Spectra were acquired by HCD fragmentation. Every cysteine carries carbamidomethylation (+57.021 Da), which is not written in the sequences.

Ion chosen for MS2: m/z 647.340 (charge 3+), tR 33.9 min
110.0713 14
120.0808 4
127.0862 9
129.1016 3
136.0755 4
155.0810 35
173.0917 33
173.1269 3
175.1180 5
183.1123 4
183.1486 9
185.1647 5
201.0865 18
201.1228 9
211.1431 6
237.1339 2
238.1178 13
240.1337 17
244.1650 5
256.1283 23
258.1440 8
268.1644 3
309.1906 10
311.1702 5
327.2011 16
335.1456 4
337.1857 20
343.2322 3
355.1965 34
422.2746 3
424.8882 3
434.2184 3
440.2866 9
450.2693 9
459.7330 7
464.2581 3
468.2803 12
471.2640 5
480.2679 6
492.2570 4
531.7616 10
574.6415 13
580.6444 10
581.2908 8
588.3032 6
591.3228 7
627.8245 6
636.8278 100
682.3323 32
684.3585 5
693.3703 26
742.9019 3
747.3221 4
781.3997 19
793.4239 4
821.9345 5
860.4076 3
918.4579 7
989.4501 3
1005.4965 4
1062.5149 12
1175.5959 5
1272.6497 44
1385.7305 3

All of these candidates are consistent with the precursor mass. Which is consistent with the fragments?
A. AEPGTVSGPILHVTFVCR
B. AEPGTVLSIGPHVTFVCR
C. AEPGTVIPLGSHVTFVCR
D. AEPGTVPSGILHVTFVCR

The peptide is AEPGTVIPLGSHVTFVCR (C).

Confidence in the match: 99%
Peak annotations: y11^2 (636.8278) | y11 (1272.6497) | internal-PG (155.0810) | internal-PGTV (355.1965) | a2 (173.0917) | y5 (682.3323) | y12^2 (693.3703) | internal-PGT (256.1283) | y6 (781.3997) | b2 (201.0865) | internal-GTV-H2O (240.1337) | imm(H) (110.0713) | internal-PGT-H2O (238.1178) | y9 (1062.5149) | internal-PGTVI (468.2803) | y9^2 (531.7616) | y16^3 (580.6444) | internal-IP-CO (183.1486) | internal-PG-CO (127.0862) | internal-TV (201.1228) | y4 (581.2908) | internal-GTV (258.1440) | y7 (918.4579) | internal-PLGSHV (591.3228) | y7^2 (459.7330) | y11-H2O^2 (627.8245) | internal-IP (211.1431) | y10^2 (588.3032) | y15^2 (821.9345) | y1 (175.1180) | y10 (1175.5959) | y12-H2O^2 (684.3585) | internal-PLGSH (492.2570) | internal-TV-H2O (183.1123) | y14^2 (793.4239) | y2 (335.1456) | y8 (1005.4965) | imm(F) (120.0808) | internal-TV-CO (173.1269) | y3 (434.2184) | y13^2 (742.9019) | y12 (1385.7305) | internal-PLG (268.1644) | internal-HV (237.1339)